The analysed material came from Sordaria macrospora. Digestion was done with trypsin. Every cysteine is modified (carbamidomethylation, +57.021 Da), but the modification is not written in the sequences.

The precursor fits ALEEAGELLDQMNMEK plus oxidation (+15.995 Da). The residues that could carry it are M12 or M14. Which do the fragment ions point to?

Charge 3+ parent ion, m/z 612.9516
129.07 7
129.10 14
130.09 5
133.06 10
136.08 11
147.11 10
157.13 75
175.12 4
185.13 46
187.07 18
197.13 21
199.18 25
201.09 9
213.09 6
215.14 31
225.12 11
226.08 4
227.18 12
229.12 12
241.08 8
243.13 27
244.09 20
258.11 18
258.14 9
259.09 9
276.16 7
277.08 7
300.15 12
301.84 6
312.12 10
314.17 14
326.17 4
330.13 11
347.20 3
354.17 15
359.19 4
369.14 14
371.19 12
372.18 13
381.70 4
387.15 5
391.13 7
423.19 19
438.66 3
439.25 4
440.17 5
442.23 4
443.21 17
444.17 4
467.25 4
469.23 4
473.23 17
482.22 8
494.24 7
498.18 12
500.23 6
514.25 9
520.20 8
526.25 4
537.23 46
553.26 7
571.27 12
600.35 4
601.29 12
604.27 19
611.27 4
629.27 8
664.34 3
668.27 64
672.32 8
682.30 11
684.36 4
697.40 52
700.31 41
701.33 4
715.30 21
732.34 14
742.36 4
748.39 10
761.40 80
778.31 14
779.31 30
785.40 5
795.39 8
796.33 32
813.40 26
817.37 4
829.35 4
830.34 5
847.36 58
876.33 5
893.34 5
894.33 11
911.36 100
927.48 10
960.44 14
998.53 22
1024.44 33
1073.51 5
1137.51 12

ion(s): y3 at 423.19 and y4 at 537.23 | fits: M14 | does not fit: M12. The site turns out to be M14: ALEEAGELLDQMNM[Oxidation]EK.

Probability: 0.99
Matched peaks:
m/z 147.11: y1
m/z 276.16: y2
m/z 423.19: y3
m/z 537.23: y4
m/z 668.27: y5
m/z 796.33: y6
m/z 911.36: y7
m/z 1024.44: y8
m/z 1137.51: y9
m/z 185.13: b2
m/z 314.17: b3
m/z 443.21: b4
m/z 514.25: b5
m/z 571.27: b6
m/z 700.31: b7
m/z 813.40: b8
m/z 129.10: y1-H2O
m/z 130.09: y1-NH3
m/z 258.14: y2-H2O
m/z 359.19: y3-CH4SO
m/z 520.20: y4-NH3
m/z 604.27: y5-CH4SO
m/z 732.34: y6-CH4SO
m/z 778.31: y6-H2O
m/z 779.31: y6-NH3
m/z 847.36: y7-CH4SO
m/z 893.34: y7-H2O
m/z 894.33: y7-NH3
m/z 960.44: y8-CH4SO
m/z 553.26: b6-H2O
m/z 682.30: b7-H2O
m/z 795.39: b8-H2O
m/z 157.13: a2
m/z 672.32: a7
m/z 785.40: a8
m/z 129.07: int. AG
m/z 187.07: int. GE
m/z 199.18: int. LL-CO
m/z 201.09: int. EA
m/z 215.14: int. LE-CO
m/z 225.12: int. LE-H2O
m/z 227.18: int. LL
m/z 229.12: int. LD
m/z 241.08: int. EE-H2O
m/z 243.13: int. LE
m/z 244.09: int. DQ
m/z 258.11: int. EAG
m/z 259.09: int. EE
m/z 277.08: int. M[Oxidation]E
m/z 300.15: int. GEL
m/z 312.12: int. EEA-H2O
m/z 330.13: int. EEA
m/z 354.17: int. LEE-H2O
m/z 371.19: int. AGEL
m/z 372.18: int. LEE
m/z 387.15: int. EEAG
m/z 391.13: int. NM[Oxidation]E